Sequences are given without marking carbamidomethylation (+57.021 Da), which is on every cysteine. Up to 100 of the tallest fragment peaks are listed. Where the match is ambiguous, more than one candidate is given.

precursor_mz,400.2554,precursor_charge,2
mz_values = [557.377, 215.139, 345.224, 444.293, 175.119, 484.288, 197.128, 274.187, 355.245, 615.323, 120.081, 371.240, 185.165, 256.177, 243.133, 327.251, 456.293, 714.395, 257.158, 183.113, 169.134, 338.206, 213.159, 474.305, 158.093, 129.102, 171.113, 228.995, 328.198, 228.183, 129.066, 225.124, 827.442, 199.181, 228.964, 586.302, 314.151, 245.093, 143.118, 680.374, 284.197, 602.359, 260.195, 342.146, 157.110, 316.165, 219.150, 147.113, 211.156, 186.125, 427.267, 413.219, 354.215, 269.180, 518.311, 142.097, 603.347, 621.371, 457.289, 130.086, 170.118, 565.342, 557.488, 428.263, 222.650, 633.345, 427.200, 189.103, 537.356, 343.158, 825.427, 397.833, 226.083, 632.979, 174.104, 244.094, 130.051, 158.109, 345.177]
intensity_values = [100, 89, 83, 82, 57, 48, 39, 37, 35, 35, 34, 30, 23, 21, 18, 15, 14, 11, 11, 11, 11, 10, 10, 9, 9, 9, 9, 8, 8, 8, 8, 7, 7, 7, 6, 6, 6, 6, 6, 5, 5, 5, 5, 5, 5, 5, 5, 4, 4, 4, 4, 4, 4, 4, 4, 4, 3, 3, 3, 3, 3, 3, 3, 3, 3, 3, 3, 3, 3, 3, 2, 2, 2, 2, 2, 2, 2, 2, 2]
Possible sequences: {"EILVAVR": 0.95}
PTMs: none | Theoretical neutral mass: 798.4963 Da | Precursor mass error: -0.1 ppm | Matched intensity: 55% | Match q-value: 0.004 | Precursor neutral mass: 798.496 Da
Fragment matches:
  143.118 int. VA-CO
  157.110 y1-H2O+
  158.093 y1-NH3+
  171.113 int. VA
  175.119 y1+
  185.165 int. LV-CO
  213.159 int. LV
  215.139 a2+
  222.650 y4++
  225.124 b2-H2O+
  243.133 b2+
  256.177 y2-H2O+
  257.158 y2-NH3+
  274.187 y2+
  284.197 int. LVA
  328.198 y3-NH3+
  338.206 b3-H2O+
  345.224 y3+
  427.267 y4-NH3+
  444.293 y4+
  557.377 y5+

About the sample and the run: Sample details: organism: Metallosphaera javensis and Candidatus Micrarchaeota ARM-1; material: whole cells; treatment: co-culture with symbiont ARM-1. The enzyme used for digestion was trypsin. Note that the data were acquired on Orbitrap Exploris 480 with HCD fragmentation.